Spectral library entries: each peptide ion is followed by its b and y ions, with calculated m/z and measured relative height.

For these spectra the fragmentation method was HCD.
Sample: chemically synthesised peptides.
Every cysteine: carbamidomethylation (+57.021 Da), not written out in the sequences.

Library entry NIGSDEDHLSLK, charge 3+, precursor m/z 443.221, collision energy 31
147.113	100	y1
228.134	28	b2
260.197	27	y2
285.156	3	b3
299.190	16	y5++
347.229	70	y3
356.703	13	y6++
421.224	18	y7++
460.313	52	y4
478.738	57	y8++
522.254	48	y9++
550.765	82	y10++
597.372	44	y5
712.399	43	y6
841.441	22	y7
956.468	37	y8
1043.500	2	y9
1100.522	5	y10

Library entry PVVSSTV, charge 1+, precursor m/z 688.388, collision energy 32
197.128	100	b2
219.134	9	y2
296.197	59	b3
306.166	5	y3
383.229	31	b4
393.198	3	y4
470.261	8	b5
492.266	10	y5
571.309	5	b6

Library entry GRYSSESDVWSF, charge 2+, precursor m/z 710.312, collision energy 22
166.086	17	y1
253.118	73	y2
439.198	31	y3
441.683	4	b8++
464.225	2	b4
491.217	12	b9++
538.266	2	y4
551.257	1	b5
584.257	32	b10++
627.773	43	b11++
680.300	6	b6
740.325	1	y6
767.332	4	b7
882.359	21	b8
981.427	100	b9
1167.506	72	b10
1254.539	8	b11

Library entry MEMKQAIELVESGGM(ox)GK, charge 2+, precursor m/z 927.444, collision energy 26
261.090	37	b2
392.131	27	b3
465.213	11	y5
520.226	15	b4
552.245	48	y6
648.284	52	b5
681.287	60	y7
719.321	45	b6
731.882	43	y14++
780.356	41	y8
797.402	96	y15++
832.406	62	b7
893.440	51	y9
961.448	28	b8
1022.482	100	y10
1135.566	44	y11
1173.601	28	b10
1206.604	88	y12
1334.662	55	y13

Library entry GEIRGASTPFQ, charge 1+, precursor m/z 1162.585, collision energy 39
147.076	52	y1
187.071	40	b2
294.145	71	y2
300.155	17	b3
391.198	100	y3
456.257	50	b4
492.245	17	y4
513.278	10	b5
584.315	8	b6
671.347	10	b7
772.395	10	b8
863.437	6	y8
976.521	58	y9
1016.516	8	b10

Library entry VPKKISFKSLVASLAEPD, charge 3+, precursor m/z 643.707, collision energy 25
134.045	2	y1
231.098	100	y2
360.140	2	y3
614.395	2	b11++
649.913	2	b12++
693.429	4	b13++
749.971	10	b14++
785.490	20	b15++
850.011	94	b16++

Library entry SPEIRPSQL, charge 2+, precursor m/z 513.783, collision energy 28
132.102	10	y1
185.092	33	b2
260.160	3	y2
314.135	25	b3
340.690	1	b6++
347.193	2	y3
384.206	2	b7++
427.219	7	b4
444.245	18	y4
448.235	18	b8++
470.267	100	y8++
583.320	27	b5
600.346	28	y5
680.373	2	b6
713.430	36	y6
767.405	5	b7
842.473	50	y7
895.463	10	b8
939.526	5	y8

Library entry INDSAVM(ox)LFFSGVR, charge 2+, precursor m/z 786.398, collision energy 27
175.119	14	y1
228.134	27	b2
274.187	2	y2
331.209	17	y3
343.161	20	b3
418.241	34	y4
430.193	10	b4
501.230	15	b5
536.286	7	y9++
565.309	54	y5
600.299	11	b6
615.321	3	y11++
712.378	70	y6
729.856	8	y13++
747.334	10	b7
825.462	52	y7
860.418	6	b8
972.497	100	y8
1071.566	64	y9
1142.603	33	y10
1154.555	9	b10
1229.635	29	y11
1344.662	39	y12
1458.705	10	y13

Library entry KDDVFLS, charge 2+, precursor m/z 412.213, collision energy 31
106.050	100	y1
219.134	17	y2
244.129	39	b2
359.156	25	b3
458.225	40	b4
605.293	66	b5
718.377	8	b6

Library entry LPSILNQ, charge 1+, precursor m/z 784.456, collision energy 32
147.076	14	y1
211.144	20	b2
261.119	33	y2
298.176	100	b3
374.203	15	y3
411.260	96	b4
487.287	4	y4
524.344	31	b5
638.387	16	b6
671.372	24	y6